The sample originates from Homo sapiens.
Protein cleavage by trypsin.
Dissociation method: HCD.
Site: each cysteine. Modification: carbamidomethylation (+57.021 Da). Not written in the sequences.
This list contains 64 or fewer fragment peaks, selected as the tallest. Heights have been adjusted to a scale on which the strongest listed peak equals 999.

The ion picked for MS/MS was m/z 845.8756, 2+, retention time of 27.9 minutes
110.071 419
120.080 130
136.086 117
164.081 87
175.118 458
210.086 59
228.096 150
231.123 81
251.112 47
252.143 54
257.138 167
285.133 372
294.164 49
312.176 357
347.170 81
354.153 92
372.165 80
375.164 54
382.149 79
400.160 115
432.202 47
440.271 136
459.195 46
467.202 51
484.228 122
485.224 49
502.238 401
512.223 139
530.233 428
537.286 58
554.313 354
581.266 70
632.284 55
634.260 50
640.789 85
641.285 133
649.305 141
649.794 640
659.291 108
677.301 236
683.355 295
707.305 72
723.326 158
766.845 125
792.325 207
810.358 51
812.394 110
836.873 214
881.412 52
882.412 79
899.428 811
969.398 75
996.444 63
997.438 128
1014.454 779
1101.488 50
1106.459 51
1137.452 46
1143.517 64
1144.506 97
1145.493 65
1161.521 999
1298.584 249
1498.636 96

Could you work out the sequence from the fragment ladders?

The neutral mass is 1689.737 Da for the 2+ precursor at m/z 845.8756.

y ladder from the C-terminus, baseline water + proton = 19.018:
y1 175.118: +156.100 = R
y2 312.176: +137.058 = H
y3 440.271: +128.095 = K
y4 554.313: +114.042 = N
y5 683.355: +129.042 = E
y6 812.394: +129.039 = E
y7 899.428: +87.034 = S
y8 1014.454: +115.026 = D
y9 1161.521: +147.067 = F
y10 1298.584: +137.063 = H
Taking the last y ion from MH+ leaves 392.16 = a stretch of undetermined residues

b series, N-terminal end first, starting from the mass of a proton (1.007):
b? 530.233: +529.226 = a stretch of undetermined residues
b? 677.301: +147.068 = F
b? 792.325: +115.024 = D
b? 1137.452: +345.127 = a stretch of undetermined residues

Combined: [gap 392.16]HFDSEENKHR. These steps give only the mass of each gap.

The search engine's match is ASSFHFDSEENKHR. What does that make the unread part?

392.16 = ASSF (calculated 392.170)
The peptide's calculated mass is 1689.750 Da.

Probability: 0.99
Assigned peaks: 110.071 (imm(H)), 120.080 (imm(F)), 175.118 (y1), 228.096 (b3-18), 257.138 (internal-FH-28), 285.133 (internal-FH), 294.164 (y2-18), 312.176 (y2), 354.153 (internal-SFH-18), 372.165 (internal-SFH), 375.164 (b4-18), 400.160 (internal-HFD), 432.202 (internal-FHF), 440.271 (y3), 459.195 (internal-SSFH), 502.238 (a5), 512.223 (b5-18), 530.233 (b5), 537.286 (y4-17), 554.313 (y4), 581.266 (y9^2+), 640.789 (y10-18^2+), 641.285 (y10-17^2+), 649.305 (a6), 649.794 (y10^2+), 659.291 (b6-18), 677.301 (b6), 683.355 (y5), 723.326 (y11^2+), 766.845 (y12^2+), 792.325 (b7), 810.358 (y13^2+), 812.394 (y6), 836.873 (prec-18^2+), 881.412 (y7-18), 899.428 (y7), 996.444 (y8-18), 1014.454 (y8), 1137.452 (b10), 1143.517 (y9-18), 1144.506 (y9-17), 1161.521 (y9), 1298.584 (y10), 1498.636 (b13-18)